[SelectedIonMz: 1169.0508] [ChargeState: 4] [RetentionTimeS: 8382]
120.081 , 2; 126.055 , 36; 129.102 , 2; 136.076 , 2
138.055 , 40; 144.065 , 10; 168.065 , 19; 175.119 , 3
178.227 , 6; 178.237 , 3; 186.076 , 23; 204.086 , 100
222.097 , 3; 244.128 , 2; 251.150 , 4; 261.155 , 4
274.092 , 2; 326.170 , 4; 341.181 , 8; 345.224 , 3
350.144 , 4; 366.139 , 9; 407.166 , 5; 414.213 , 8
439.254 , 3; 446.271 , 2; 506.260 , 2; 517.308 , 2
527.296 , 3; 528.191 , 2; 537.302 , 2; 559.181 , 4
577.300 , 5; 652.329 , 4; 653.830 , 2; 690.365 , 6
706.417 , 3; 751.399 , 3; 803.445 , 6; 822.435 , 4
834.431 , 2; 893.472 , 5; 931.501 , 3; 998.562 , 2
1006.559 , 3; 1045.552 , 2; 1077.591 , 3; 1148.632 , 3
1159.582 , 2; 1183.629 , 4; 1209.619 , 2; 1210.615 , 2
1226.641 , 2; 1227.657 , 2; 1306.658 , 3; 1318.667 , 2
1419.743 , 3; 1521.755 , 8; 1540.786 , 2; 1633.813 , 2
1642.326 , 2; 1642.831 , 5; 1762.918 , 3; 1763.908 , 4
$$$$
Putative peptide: IHYLYLQNNFITELPVESFQNATGLR, glycosylated (about 1591 Da of glycan, composition uncertain), taking the precursor as the M+2 isotope peak
Estimated probability: 90%
Other possibilities: none found
Precursor neutral mass: 4672.174 Da
Annotated peaks: imm. F 120.081, imm. Y 136.076, HexNAc fragment 138.055, HexNAc fragment 144.065, HexNAc-2H2O 168.065, y1 175.119, HexNAc-H2O 186.076, HexNAc 204.086, b2 251.150, int PVE 326.170, y3 345.224, HexHexNAc 366.139, b3 414.213, int ELPV 439.254, y4 446.271, y5 517.308, b4 527.296, Hex2HexNAc 528.191, b10(2+) 653.830, b5 690.365, b6 803.445, b7 931.501, b8 1045.552, b9 1159.582, b10 1306.658, y12 1318.667, b11 1419.743, Y0(2+) 1540.786, Y1(2+) 1642.326, Y1(2+) isotope 1642.831, b14 1762.918, b14 isotope 1763.908

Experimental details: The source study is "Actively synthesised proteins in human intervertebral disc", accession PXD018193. Organism: Homo sapiens. Sample details: material: annulus fibrosus; treatment: ex vivo explant culture with heavy arginine and lysine in hypoxia (1% oxygen); time: 7 days; medium: arginine- and lysine-free alpha-MEM with 10% dialysed FBS, Arg6 and Lys4. Proteins were digested with trypsin. Spectra were acquired by HCD fragmentation; the instrument was Orbitrap Fusion Lumos.